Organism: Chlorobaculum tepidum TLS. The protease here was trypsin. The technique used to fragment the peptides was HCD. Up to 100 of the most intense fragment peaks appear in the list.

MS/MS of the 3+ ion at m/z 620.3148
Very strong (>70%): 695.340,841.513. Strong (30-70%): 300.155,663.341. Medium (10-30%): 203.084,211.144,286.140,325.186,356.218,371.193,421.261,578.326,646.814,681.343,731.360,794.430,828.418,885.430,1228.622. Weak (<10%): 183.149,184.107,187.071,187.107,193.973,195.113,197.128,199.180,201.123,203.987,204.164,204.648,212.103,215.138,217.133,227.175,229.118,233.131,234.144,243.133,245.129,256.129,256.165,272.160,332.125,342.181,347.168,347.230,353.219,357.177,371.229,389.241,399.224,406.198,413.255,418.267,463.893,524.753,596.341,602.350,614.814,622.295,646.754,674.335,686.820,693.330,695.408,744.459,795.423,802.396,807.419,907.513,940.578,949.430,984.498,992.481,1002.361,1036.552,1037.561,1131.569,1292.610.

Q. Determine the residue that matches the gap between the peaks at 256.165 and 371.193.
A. The step is 115.028; aspartate (D) has residue mass 115.027 and matches it.

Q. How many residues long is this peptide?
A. Length: 18 residues.

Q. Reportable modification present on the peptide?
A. Modified: yes (oxidation on M10).

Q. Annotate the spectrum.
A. {"y6": 674.335, "y7 +G": 731.360, "y8 +A": 802.396, "y9 +M[+15.9949]": 949.430, "y10++ +V": 524.753, "y12 +PF": 1292.610, "y12++": 646.814, "y13++ +P": 695.340, "b3 +AAL": 256.165, "b4 +D": 371.193, "y5-H2O++": 300.155, "y7-H2O++": 357.177, "y9-CH4SO": 885.430, "y10-CH4SO": 984.498, "y11-CH4SO": 1131.569, "y12-CH4SO": 1228.622, "y12-CH4SO++": 614.814, "y13-CH4SO++": 663.341, "y13-NH3++": 686.820, "b14-H2O++": 681.343, "internal PPF": 342.181}

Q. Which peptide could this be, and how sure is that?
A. AALDVPPFVM[+15.9949]AGGHASFR (confidence 0.99)
Further peaks fit a co-eluting peptide: ADLVPNLVATVK [z=2] - b2 187.071, y3 347.230, b4 399.224, y4 418.267, y7 744.459, y8 841.513, y9 940.578